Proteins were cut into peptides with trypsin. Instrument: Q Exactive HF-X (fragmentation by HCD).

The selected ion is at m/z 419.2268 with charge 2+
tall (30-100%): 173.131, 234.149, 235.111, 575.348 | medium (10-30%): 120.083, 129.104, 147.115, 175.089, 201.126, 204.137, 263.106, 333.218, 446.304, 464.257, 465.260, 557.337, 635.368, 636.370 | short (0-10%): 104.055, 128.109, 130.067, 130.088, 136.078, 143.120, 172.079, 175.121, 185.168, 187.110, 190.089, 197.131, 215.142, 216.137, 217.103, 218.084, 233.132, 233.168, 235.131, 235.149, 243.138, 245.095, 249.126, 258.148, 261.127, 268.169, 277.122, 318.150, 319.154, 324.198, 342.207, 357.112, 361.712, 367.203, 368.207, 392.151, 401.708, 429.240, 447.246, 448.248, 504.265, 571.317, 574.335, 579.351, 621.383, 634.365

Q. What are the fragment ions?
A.
y1	147.115
y2	234.149
y3	333.218
y4	446.304
y5	575.348
y6++	361.712
b2	263.106
b3	392.151
y1-H2O	129.104
y1-NH3	130.088
y2-H2O	216.137
y4-NH3++	215.142
y5-H2O	557.337
b2-H2O	245.095
a2	235.111
internal VS	187.110
internal EI	243.138
internal FE-CO	249.126
internal FE	277.122
internal EIV-H2O	324.198
internal EIV	342.207
internal EIVS	429.240
immonium F	120.083

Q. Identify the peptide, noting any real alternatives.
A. DFEIVSK
Assignment confidence: very strong
Apparently also in the isolation window: SLGLPYGK, charge 2, m/z 417.75; its peaks: b2 201.126, y2 204.137, b3 258.148, y3 367.203, y4 464.257, y6 634.365